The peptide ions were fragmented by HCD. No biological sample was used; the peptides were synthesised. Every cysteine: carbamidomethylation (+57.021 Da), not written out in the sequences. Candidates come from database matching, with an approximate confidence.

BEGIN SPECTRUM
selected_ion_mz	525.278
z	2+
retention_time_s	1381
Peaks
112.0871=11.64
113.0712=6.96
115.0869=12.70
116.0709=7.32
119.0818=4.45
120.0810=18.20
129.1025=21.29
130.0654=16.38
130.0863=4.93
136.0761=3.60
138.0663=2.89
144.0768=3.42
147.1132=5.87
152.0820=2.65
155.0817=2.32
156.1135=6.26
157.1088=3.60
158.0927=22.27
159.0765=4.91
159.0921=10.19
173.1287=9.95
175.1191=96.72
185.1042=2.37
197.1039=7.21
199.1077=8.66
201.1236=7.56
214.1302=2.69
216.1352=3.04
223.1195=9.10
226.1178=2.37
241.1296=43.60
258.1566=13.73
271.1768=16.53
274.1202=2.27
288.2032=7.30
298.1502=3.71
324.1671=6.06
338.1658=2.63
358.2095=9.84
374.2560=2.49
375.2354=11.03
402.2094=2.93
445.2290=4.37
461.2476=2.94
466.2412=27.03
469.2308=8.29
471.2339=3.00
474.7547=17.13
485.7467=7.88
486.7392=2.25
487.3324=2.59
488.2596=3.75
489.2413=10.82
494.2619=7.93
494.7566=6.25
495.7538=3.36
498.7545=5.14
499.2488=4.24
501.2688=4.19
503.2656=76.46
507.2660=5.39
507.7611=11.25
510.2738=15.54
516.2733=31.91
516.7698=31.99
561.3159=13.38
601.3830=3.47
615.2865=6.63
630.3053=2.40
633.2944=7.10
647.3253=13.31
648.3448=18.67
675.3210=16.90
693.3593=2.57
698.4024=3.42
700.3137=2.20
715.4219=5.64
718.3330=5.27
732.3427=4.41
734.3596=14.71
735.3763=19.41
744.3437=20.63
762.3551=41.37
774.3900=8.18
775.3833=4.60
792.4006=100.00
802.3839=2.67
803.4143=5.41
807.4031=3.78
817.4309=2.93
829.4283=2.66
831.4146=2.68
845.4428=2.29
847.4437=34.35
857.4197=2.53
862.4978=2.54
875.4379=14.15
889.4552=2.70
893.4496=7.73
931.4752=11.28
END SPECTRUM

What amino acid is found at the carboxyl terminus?
Arginine, symbol R.

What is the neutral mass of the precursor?
The expression (m/z − 1.00728) × 2 evaluates to 1048.541 Da.

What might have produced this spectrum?
TRGSSWSLR
Match confidence: secure

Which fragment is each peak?
112.0871 is immonium R-17, 157.1088 is y1-18, 158.0927 is y1-17, 159.0921 is immonium W, 173.1287 is SL-28 internal, 175.1191 is y1, 201.1236 is SL internal, 214.1302 is RG internal, 241.1296 is b2-17, 258.1566 is b2, 271.1768 is y2-17, 274.1202 is SW internal, 288.2032 is y2, 298.1502 is b3-17, 338.1658 is b6^2+, 358.2095 is y3-17, 375.2354 is y3, 402.2094 is b4, 461.2476 is a5, 466.2412 is y8-17^2+, 471.2339 is b5-18, 474.7547 is y8^2+, 489.2413 is b5, 516.2733 is precursor-18^2+, 516.7698 is precursor-17^2+, 561.3159 is y4, 647.3253 is a6, 648.3448 is y5, 675.3210 is b6, 734.3596 is a7, 735.3763 is y6, 744.3437 is b7-18, 762.3551 is b7, 774.3900 is y7-18, 792.4006 is y7, 847.4437 is a8, 857.4197 is b8-18, 875.4379 is b8, 931.4752 is y8-17

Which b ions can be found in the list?
b2, b4, b5, b6, b7 and b8.